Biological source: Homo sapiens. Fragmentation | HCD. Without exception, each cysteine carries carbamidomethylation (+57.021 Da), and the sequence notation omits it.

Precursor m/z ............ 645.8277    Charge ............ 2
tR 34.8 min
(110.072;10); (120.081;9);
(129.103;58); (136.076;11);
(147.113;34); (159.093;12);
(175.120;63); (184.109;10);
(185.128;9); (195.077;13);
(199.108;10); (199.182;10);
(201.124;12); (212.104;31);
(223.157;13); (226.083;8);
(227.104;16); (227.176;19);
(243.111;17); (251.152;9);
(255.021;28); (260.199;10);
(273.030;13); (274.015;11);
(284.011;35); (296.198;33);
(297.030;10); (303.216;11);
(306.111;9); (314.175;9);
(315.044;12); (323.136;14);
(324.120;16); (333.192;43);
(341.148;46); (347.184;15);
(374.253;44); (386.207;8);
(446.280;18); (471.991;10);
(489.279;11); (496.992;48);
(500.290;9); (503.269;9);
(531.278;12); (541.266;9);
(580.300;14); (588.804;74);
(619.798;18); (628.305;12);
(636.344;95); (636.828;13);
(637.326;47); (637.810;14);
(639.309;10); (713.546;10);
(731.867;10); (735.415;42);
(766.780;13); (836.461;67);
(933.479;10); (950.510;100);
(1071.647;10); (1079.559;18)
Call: NPQ[Deamidated]NTVFDAKR
Probability correct: 0.99
Chemical formula: C55H87N17O19
Mass error: +3.4 ppm
Intensity explained: 53%
Observed mass: 1289.641 Da
Residues the ladder does not order: none
Fragment annotation: 120.081 [imm(F)]; 175.120 [y1]; 184.109 [a2]; 195.077 [b2-17]; 199.108 [PQ[Deamidated]-28 internal]; 201.124 [TV internal]; 212.104 [b2]; 227.104 [PQ[Deamidated] internal]; 303.216 [y2]; 323.136 [b3-18]; 324.120 [b3-17]; 341.148 [b3]; 374.253 [y3]; 489.279 [y4]; 531.278 [y9-18^2]; 541.266 [PQ[Deamidated]NTV internal]; 580.300 [y10-17^2]; 588.804 [y10^2]; 636.344 [y5]; 636.828 [parent-18^2]; 735.415 [y6]; 836.461 [y7]; 933.479 [y8-17]; 950.510 [y8]; 1079.559 [y9]